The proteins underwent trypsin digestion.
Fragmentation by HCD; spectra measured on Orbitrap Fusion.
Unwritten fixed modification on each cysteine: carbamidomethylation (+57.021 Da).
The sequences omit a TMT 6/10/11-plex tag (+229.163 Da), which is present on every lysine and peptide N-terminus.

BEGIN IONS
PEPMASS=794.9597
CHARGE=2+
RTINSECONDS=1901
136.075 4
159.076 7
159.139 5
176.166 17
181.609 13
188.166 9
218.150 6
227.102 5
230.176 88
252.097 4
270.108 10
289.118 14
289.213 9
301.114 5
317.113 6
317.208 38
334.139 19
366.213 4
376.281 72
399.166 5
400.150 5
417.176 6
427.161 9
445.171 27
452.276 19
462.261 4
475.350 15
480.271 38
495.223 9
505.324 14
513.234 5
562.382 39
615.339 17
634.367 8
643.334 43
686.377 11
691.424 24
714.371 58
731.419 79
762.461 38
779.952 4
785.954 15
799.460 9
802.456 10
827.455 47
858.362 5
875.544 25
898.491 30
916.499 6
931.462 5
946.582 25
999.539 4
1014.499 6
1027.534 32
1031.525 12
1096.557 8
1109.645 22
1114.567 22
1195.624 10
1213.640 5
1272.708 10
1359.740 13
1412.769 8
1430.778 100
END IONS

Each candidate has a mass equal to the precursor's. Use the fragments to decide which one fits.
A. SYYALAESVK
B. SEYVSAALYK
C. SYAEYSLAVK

A = SYYALAESVK.

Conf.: confident
Peak labels:
376.281: y1
714.371: b4
827.455: b5
643.334: b3
562.382: y3
480.271: b2
317.208: b1
762.461: y5
1027.534: b7
898.491: b6
875.544: y6
946.582: y7
691.424: y4
1114.567: b8
1109.645: y8
452.276: a2
615.339: a3
785.954: p-H2O^2
475.350: y2
686.377: a4
1272.708: y9
1195.624: b9-H2O
289.213: a1
799.460: a5
1096.557: b8-H2O
1213.640: b9
136.075: immonium Y
462.261: b2-H2O
999.539: a7